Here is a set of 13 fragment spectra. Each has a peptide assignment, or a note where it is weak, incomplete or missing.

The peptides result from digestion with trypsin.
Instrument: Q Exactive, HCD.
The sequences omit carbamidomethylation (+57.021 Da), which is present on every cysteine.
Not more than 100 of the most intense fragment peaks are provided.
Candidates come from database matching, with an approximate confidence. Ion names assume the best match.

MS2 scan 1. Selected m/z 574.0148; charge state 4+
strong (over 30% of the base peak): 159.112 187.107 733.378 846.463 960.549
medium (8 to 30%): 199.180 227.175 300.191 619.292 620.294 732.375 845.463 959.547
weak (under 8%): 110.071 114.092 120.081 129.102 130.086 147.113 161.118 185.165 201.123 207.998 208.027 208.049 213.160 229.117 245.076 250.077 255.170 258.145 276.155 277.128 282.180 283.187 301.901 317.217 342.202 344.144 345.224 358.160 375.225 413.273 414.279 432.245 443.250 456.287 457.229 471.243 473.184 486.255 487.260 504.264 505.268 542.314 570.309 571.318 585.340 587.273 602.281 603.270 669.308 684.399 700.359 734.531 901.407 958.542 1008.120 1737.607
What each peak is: -
Putative peptide: not identified

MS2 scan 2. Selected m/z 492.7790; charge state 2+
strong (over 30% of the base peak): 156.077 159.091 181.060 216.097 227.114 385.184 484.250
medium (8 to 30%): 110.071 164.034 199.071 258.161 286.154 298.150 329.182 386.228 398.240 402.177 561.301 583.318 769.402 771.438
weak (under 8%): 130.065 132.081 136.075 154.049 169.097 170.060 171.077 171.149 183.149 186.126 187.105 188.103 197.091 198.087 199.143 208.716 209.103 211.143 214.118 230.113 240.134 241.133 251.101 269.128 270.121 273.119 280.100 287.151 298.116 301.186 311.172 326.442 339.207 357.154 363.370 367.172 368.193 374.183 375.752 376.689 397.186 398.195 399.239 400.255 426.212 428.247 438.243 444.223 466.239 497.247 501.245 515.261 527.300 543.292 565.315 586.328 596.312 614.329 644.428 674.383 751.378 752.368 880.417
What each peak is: [(136.075, "Y immonium"), (186.126, "a2"), (197.091, "b2-NH3"), (214.118, "b2"), (301.186, "y3"), (311.172, "b3"), (329.182, "y6-NH3++"), (386.228, "y7++"), (398.240, "y4"), (561.301, "y5"), (674.383, "y6"), (771.438, "y7")]
Putative peptide: VNPLYPGPK
Conf.: 65%

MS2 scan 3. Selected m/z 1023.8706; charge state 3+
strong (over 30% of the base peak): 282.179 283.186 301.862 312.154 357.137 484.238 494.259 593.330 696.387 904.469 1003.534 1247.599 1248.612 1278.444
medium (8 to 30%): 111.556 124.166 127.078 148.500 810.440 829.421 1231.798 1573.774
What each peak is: -
Putative peptide: no reliable match

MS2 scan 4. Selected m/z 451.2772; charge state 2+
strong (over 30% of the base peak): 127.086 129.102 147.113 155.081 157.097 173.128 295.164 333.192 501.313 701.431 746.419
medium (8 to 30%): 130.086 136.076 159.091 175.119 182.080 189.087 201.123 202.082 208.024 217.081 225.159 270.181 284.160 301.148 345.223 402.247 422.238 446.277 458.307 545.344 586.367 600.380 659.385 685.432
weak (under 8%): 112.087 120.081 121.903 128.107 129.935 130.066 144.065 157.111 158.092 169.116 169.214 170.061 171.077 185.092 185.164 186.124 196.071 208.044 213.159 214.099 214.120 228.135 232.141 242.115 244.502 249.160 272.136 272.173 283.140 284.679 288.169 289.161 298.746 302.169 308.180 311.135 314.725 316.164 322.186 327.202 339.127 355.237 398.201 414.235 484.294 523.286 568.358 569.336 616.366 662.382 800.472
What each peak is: [(112.087, "R-NH3 immonium"), (158.092, "y1-NH3"), (173.128, "a2"), (175.119, "y1"), (201.123, "b2"), (272.136, "y2-NH3"), (284.160, "b3-H2O"), (289.161, "y2"), (302.169, "b3"), (327.202, "internal VIN"), (402.247, "y3"), (484.294, "y4-NH3"), (501.313, "y4"), (600.380, "y5"), (701.431, "y6")]
Putative peptide: SITVVINR
Conf.: 95%

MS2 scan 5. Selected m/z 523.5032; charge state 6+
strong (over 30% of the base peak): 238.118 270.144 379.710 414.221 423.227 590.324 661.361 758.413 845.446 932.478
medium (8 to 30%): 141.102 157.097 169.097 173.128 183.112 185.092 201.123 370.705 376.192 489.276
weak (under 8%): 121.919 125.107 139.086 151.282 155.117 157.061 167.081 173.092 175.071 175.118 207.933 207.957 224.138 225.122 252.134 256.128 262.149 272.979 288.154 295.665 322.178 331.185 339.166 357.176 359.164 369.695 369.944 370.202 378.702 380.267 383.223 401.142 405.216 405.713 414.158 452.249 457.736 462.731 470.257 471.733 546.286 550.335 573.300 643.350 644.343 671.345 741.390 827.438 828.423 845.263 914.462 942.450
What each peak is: -
Putative peptide: unidentified

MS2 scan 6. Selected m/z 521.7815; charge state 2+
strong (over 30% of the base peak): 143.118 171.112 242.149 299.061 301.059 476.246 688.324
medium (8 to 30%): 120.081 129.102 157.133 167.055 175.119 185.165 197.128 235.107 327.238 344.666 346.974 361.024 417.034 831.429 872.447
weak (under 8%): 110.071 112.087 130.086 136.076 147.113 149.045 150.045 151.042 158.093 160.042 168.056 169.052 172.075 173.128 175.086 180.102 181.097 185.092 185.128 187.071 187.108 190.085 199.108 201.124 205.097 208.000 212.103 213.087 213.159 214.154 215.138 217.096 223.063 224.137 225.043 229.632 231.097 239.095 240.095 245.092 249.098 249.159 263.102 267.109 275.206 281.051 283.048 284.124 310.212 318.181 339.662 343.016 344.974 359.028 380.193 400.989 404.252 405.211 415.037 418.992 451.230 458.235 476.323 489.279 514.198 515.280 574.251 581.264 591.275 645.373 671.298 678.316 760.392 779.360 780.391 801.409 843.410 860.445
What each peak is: [(112.087, "R-NH3 immonium"), (143.118, "a2"), (157.133, "internal AI-CO"), (158.093, "y1-NH3"), (171.112, "b2"), (175.119, "y1"), (185.092, "internal PD-CO"), (185.128, "internal AI"), (187.071, "internal DA"), (213.087, "internal PD"), (214.154, "a3"), (224.137, "b3-H2O"), (231.097, "internal TE"), (242.149, "b3"), (284.124, "internal PDA"), (344.666, "y6++"), (405.211, "y3"), (458.235, "y4-H2O"), (476.246, "y4"), (574.251, "y5-NH3"), (591.275, "y5"), (671.298, "y6-NH3"), (688.324, "y6"), (801.409, "y7"), (872.447, "y8")]
Putative peptide: AVAIPDATER
Conf.: 98%

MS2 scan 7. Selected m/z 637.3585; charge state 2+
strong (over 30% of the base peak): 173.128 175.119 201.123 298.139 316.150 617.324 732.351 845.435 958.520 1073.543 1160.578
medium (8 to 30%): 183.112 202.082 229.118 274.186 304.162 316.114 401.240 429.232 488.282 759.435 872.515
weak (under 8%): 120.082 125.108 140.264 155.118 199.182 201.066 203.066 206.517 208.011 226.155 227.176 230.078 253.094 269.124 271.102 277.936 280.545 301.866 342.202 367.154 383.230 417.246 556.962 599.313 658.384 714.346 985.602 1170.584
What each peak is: [(175.119, "y1"), (202.082, "b2"), (271.102, "b3-H2O"), (274.186, "y2"), (488.282, "y4"), (658.384, "y6"), (759.435, "y7"), (872.515, "y8"), (985.602, "y9")]
Putative peptide: NSSLITGIVDVR
Conf.: 90%

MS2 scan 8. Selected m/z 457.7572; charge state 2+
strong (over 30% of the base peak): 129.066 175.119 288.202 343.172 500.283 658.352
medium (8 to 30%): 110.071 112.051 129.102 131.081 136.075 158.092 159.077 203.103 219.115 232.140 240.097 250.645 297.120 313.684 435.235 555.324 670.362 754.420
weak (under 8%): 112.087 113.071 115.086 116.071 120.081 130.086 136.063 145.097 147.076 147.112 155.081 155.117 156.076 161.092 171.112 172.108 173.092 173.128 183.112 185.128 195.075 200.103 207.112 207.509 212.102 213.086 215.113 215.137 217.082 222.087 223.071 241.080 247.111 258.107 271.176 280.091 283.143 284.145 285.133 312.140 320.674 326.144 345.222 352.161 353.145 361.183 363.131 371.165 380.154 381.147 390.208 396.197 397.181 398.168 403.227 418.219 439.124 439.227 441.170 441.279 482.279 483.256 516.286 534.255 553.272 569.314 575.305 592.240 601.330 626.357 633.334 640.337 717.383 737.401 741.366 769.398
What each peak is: -
Putative peptide: none found

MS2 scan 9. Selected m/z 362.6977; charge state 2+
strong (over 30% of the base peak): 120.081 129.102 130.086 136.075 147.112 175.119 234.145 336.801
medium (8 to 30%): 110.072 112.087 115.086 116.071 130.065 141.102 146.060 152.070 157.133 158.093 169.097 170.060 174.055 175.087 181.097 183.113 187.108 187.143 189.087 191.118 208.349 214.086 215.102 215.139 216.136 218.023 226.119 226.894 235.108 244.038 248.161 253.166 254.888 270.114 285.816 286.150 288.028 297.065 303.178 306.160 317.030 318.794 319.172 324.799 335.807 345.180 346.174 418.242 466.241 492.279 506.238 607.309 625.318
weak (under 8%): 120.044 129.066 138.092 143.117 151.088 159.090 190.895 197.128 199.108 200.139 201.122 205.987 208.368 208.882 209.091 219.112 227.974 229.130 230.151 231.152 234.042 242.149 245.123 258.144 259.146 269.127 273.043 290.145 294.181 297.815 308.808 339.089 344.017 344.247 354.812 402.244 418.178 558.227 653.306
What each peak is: -
Putative peptide: no confident match

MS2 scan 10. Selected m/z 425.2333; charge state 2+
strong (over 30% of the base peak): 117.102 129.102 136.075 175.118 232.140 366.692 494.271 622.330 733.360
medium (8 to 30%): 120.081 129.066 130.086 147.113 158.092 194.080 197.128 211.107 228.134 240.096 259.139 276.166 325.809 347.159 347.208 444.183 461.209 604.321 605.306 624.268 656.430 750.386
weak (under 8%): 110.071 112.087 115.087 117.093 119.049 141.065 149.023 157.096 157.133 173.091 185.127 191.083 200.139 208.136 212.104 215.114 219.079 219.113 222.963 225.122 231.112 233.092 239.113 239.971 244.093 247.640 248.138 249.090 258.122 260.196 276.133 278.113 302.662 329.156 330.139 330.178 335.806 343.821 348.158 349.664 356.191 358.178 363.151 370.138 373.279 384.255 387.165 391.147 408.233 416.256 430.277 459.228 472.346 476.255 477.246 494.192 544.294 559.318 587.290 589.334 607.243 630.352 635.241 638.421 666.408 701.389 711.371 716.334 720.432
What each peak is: [(112.087, "R-NH3 immonium"), (120.081, "F immonium"), (158.092, "y1-NH3"), (173.091, "internal AT"), (175.118, "y1"), (200.139, "a2"), (211.107, "b2-NH3"), (219.113, "internal FA"), (228.134, "b2"), (247.640, "y4++"), (248.138, "internal QF-CO"), (259.139, "y2-NH3"), (276.133, "internal QF"), (276.166, "y2"), (302.662, "y5-H2O++"), (330.178, "y3-NH3"), (356.191, "b3"), (366.692, "y6-H2O++"), (477.246, "y4-NH3"), (494.271, "y4"), (604.321, "y5-H2O"), (605.306, "y5-NH3"), (622.330, "y5"), (733.360, "y6-NH3"), (750.386, "y6")]
Putative peptide: VQQFATR
Conf.: 95%

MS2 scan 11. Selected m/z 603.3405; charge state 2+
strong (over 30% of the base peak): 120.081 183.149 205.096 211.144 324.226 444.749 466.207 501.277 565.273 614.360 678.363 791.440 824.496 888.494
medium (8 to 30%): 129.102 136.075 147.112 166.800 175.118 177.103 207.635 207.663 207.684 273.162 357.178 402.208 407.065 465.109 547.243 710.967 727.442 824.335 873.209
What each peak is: [(120.081, "F immonium"), (175.118, "y1"), (177.103, "a2"), (205.096, "b2"), (324.226, "internal LPL"), (402.208, "y4-CH4SO"), (444.749, "y8++"), (466.207, "y4"), (501.277, "y5-CH4SO"), (565.273, "y5"), (614.360, "y6-CH4SO"), (678.363, "y6"), (727.442, "y7-CH4SO"), (791.440, "y7"), (824.496, "y8-CH4SO"), (888.494, "y8")]
Putative peptide: FGLPLLVGM[+15.9949]SR
Conf.: 99%

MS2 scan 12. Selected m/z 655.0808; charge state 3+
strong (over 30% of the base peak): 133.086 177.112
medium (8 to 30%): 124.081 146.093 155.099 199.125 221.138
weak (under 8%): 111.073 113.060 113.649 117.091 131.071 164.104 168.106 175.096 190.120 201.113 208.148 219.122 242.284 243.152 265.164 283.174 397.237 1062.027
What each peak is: -
Putative peptide: no reliable match

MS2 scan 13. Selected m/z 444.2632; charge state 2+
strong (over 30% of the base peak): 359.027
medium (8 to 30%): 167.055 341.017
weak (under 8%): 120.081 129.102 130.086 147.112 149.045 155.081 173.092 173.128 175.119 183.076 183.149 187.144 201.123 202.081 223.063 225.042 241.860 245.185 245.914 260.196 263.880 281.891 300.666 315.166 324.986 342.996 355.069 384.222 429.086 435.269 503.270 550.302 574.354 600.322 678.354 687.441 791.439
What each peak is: [(129.102, "y1-H2O"), (130.086, "y1-NH3"), (147.112, "y1"), (173.092, "a2"), (183.076, "b2-H2O"), (260.196, "y2"), (574.354, "y5"), (687.441, "y6")]
Putative peptide: EALSNILK
Conf.: 85%